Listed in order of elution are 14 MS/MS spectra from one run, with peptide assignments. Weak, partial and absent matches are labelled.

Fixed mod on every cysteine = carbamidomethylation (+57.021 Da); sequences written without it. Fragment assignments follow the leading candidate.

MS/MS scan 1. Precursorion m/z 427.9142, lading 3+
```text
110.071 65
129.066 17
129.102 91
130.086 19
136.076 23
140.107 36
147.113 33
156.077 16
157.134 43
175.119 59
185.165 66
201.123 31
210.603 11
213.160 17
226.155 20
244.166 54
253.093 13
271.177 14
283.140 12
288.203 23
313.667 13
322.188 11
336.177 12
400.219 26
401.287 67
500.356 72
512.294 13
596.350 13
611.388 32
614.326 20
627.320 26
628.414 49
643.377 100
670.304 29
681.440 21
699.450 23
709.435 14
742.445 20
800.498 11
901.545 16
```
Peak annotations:
  175.119 y1
  288.203 y2
  401.287 y3
  500.356 y4
  628.414 y5
  699.450 y6
  800.498 y7
  901.545 y8
  253.093 b2
  271.177 y2-NH3
  611.388 y5-NH3
  283.140 b5-H2O++
  400.219 TAQV internal
  110.071 Imm-H
Matches:
1. HN[Deamidated]KTTAQVLIR (0.98)

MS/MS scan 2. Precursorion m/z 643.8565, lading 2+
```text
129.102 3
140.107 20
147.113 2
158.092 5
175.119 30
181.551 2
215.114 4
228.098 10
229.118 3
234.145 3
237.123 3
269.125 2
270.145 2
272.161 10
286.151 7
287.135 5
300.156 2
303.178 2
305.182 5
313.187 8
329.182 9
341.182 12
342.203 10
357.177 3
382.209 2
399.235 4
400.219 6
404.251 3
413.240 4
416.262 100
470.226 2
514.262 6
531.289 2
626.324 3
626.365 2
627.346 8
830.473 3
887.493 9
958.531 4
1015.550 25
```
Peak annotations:
  147.113 y1
  234.145 y2
  305.182 y3
  404.251 y4
  830.473 y8
  887.493 y9
  958.531 y10
  1015.550 y11
  272.161 b2
  329.182 b3
  400.219 b4
  514.262 b6
  129.102 y1-H2O
  382.209 b4-H2O
  313.187 K[Propionyl]GA internal
Matches:
1. SK[Propionyl]GAGGQGK[Propionyl]VASK (0.90)

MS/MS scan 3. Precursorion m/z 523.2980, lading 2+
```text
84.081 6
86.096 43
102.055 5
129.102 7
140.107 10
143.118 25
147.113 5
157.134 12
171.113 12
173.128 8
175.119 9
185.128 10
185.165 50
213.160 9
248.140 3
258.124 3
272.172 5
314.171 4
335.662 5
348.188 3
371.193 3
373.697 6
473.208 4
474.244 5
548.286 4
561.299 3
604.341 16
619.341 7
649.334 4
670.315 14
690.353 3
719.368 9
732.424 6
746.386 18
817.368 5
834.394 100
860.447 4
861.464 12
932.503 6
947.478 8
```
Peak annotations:
  147.113 y1
  348.188 y3
  619.341 y5
  732.424 y6
  861.464 y7
  932.503 y8
  185.128 b2
  314.171 b3
  129.102 y1-H2O
  157.134 a2
  84.081 Imm-K-NH3
  86.096 Imm-L/I
  102.055 Imm-E
Matches:
1. LAELSK[Propionyl]SNK (0.75)

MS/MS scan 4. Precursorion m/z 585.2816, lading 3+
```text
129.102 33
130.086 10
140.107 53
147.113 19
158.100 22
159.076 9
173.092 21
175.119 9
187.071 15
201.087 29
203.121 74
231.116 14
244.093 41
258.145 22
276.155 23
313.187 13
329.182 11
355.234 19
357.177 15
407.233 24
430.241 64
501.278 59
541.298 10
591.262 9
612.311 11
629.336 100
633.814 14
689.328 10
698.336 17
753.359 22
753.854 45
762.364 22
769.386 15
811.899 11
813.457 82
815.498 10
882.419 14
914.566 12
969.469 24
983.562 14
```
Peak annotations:
  147.113 y1
  276.155 y2
  591.262 y5
  882.419 y7
  633.814 y10++
  698.336 y11++
  762.364 y12++
  811.899 y13++
  231.116 b2
  129.102 y1-H2O
  130.086 y1-NH3
  258.145 y2-H2O
  689.328 y11-H2O++
  753.359 y12-H2O++
  753.854 y12-NH3++
  203.121 a2
  329.182 KAE internal
  357.177 VQE internal
Matches:
1. MVQEAEK[Propionyl]YKAEDEK (0.80)

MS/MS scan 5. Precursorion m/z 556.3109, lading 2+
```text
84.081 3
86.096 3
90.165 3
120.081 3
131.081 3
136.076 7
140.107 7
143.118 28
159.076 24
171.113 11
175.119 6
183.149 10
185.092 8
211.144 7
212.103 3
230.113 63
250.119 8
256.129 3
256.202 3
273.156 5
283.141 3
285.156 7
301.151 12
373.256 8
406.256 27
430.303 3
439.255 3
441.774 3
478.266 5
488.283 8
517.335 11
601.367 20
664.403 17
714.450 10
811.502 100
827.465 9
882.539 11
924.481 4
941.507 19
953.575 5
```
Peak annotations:
  430.303 y3
  517.335 y4
  664.403 y5
  827.465 y6
  941.507 y7
  171.113 b2
  285.156 b3
  924.481 y7-NH3
  143.118 a2
  84.081 Imm-K-NH3
  120.081 Imm-F
  136.076 Imm-Y
Matches:
1. AVNYFSK[Propionyl]VK (0.55)
2. AVNYFSKVK[Propionyl] (0.30)
The doubt is over which residue is modified.

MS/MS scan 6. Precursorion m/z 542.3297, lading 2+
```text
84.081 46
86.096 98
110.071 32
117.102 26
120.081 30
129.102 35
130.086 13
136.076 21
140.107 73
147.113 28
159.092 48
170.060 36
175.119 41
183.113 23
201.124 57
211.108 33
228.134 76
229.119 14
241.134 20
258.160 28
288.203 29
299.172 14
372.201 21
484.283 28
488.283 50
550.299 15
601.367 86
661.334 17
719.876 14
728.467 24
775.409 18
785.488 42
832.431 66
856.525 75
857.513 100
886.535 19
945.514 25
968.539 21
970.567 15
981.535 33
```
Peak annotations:
  175.119 y1
  288.203 y2
  488.283 y4
  601.367 y5
  785.488 y6
  856.525 y7
  970.567 y8
  228.134 b2
  299.172 b3
  211.108 b2-NH3
  86.096 Imm-L/I
Matches:
1. LNAK[Propionyl]LAELR (0.90)

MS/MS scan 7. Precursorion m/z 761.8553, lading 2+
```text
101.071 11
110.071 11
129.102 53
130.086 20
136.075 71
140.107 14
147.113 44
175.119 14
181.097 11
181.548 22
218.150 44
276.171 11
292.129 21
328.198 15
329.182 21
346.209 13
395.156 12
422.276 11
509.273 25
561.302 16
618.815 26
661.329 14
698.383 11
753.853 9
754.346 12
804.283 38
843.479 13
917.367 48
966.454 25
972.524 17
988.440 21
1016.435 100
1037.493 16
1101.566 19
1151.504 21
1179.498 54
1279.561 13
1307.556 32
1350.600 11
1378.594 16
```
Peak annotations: -
Matches: none found

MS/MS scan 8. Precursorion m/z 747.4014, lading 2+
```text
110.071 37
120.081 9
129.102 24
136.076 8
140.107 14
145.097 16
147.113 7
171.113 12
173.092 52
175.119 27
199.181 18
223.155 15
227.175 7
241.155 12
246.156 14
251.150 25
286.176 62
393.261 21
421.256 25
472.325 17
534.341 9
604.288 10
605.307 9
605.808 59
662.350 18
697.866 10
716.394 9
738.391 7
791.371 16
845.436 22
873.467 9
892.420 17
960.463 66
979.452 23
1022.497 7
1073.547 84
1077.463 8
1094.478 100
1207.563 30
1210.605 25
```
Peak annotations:
  175.119 y1
  472.325 y3
  716.394 y5
  845.436 y6
  960.463 y7
  1073.547 y8
  1210.605 y9
  605.808 y9++
  662.350 y10++
  697.866 y11++
  171.113 b2
  421.256 b4
  534.341 b5
  393.261 a4
  738.391 p-H2O++
  223.155 LH-CO internal
  251.150 LH internal
  110.071 Imm-H
Matches:
1. VALHLDEEDK[Propionyl]LR (0.90)

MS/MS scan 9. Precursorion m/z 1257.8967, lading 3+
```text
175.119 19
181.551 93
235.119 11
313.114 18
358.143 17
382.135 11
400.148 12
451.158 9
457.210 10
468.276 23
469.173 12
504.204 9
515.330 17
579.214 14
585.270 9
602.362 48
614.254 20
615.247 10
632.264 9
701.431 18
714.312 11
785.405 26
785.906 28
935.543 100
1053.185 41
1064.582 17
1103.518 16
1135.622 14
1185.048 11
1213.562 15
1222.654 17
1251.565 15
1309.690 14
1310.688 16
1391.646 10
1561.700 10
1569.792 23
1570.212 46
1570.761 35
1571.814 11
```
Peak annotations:
  175.119 y1
  515.330 y4
  602.362 y5
  701.431 y6
  935.543 y8
  468.276 y8++
  1064.582 y9
  1135.622 y10
  1222.654 y11
  1309.690 y12
  1569.792 y14
  785.405 y14++
  504.204 b6
  632.264 b7
  313.114 b4-NH3
  400.148 b5-NH3
  614.254 b7-H2O
  235.119 PH internal
  358.143 PME internal
  457.210 PMEV internal
  585.270 PMEVQ internal
  714.312 PMEVQE internal
  785.906 y14++ isotope
  1310.688 y12 isotope
Matches:
1. QGSGSSQPMEVQEGYGFGSGDDPYSSAEPHVSGVK[Propionyl]R picked at isotope +2 (0.35)

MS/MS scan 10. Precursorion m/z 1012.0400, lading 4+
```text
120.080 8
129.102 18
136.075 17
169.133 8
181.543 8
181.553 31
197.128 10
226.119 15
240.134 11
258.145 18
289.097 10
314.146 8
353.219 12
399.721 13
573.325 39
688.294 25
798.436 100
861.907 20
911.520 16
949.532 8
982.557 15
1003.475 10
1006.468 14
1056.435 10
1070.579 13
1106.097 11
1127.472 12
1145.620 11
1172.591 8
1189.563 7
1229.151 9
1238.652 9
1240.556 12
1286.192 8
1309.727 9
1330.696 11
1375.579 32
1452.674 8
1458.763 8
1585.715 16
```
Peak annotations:
  573.325 y5
  798.436 y7
  399.721 y7++
  911.520 y8
  982.557 y9
  1145.620 y10
  1330.696 y12
  1458.763 y13
  129.102 y1-H2O
  1229.151 b23-NH3++
  314.146 QGQ internal
  120.080 Imm-F
  136.075 Imm-Y
Matches:
1. VTIPYRPK[Propionyl]PSSSPVIFAGGQAYTIQGQYAIPQPDLTK (0.40)

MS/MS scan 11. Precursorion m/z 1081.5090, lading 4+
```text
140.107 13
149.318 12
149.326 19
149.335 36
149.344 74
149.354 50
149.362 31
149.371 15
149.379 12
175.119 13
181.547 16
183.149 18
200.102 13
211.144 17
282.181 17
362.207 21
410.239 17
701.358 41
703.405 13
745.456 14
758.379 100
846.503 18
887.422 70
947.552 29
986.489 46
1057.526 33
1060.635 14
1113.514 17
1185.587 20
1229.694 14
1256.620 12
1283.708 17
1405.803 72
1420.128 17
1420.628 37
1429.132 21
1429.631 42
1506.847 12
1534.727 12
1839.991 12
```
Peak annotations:
  175.119 y1
  701.358 y6
  758.379 y7
  887.422 y8
  986.489 y9
  1057.526 y10
  1185.587 y11
  1256.620 y12
  1429.132 b25++
  1420.128 b25-H2O++
  1420.628 b25-NH3++
  282.181 PLA internal
  410.239 PLAQ internal
  1429.631 b25++ isotope
Matches:
1. EMQENDASMRDVVFN[Deamidated]YLHATAFQGTPLAQAVEGPSENVR (0.25)
2. EMQEN[Deamidated]DASMRDVVFNYLHATAFQGTPLAQAVEGPSENVR (0.25)
The doubt is over which residue is modified.

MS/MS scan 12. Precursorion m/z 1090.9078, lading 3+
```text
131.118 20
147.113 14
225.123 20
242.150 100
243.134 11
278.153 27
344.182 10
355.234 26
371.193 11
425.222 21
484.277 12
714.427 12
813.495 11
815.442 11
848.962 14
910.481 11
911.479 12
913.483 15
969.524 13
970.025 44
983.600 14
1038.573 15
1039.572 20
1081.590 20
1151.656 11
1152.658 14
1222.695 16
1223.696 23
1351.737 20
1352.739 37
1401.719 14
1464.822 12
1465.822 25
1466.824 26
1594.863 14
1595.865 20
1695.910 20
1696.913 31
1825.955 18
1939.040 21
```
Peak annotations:
  714.427 y6
  813.495 y7
  983.600 y9
  1695.910 b15
  1696.913 b15 isotope
Matches:
1. KLDVTIEPSEEPLFPADELYGIVGANLK[Propionyl]R picked at isotope +1 (0.40)

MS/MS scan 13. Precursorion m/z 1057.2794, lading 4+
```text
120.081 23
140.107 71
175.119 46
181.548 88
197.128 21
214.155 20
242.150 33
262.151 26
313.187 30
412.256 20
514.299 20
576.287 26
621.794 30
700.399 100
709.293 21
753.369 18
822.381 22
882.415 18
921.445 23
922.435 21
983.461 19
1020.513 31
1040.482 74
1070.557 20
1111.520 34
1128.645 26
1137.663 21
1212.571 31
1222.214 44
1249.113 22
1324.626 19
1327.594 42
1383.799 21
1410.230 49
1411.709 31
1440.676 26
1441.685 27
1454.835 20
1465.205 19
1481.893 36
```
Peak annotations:
  175.119 y1
  700.399 y6
  1020.513 y17++
  1410.230 y24++
  983.461 b27+++
  313.187 K[Propionyl]AG internal
  120.081 Imm-F
Matches:
1. DSFK[Propionyl]AGGSASAMLQPLLDNQVGFK[Propionyl]NMQNVEHVPLSLDR (0.40)

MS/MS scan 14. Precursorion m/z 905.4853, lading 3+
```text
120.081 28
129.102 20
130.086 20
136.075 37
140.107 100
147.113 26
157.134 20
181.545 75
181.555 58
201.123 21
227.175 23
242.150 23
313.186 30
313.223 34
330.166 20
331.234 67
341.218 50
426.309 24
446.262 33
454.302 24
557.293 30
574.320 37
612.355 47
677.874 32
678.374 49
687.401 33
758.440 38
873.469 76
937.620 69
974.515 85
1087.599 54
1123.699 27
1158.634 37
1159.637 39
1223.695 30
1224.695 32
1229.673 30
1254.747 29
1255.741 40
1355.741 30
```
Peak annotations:
  147.113 y1
  331.234 y2
  446.262 y3
  574.320 y4
  687.401 y5
  758.440 y6
  873.469 y7
  974.515 y8
  1087.599 y9
  1158.634 y10
  1229.673 y11
  341.218 b4
  454.302 b5
  1223.695 b11
  612.355 b11++
  677.874 b12++
  129.102 y1-H2O
  130.086 y1-NH3
  313.223 y2-H2O
  557.293 y4-NH3
  426.309 a5
  201.123 LS internal
  227.175 IL internal
  242.150 IQ internal
  313.186 K[Propionyl]Q internal
  330.166 LTD internal
  678.374 b12++ isotope
  1159.637 y10 isotope
  1224.695 b11 isotope
Matches:
1. GLGILSLK[Propionyl]QQEMMAALTDAIQDK[Propionyl]K (0.85)

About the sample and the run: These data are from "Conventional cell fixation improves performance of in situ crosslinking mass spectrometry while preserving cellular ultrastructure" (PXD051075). The study covers Escherichia coli and Homo sapiens. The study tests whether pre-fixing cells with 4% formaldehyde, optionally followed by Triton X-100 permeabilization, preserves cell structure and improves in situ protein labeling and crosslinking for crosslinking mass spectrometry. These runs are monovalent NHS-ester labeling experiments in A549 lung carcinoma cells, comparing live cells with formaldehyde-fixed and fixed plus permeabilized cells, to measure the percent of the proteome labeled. Experimental condition: strain: A549; material: cells; treatment: no fixation; dose: 1 mM labeling reagent; time: 30 min labeling; medium: Ham's F-12K with 10% FBS. Digestion: trypsin. MS2 spectra: HCD, acquired on Orbitrap Eclipse.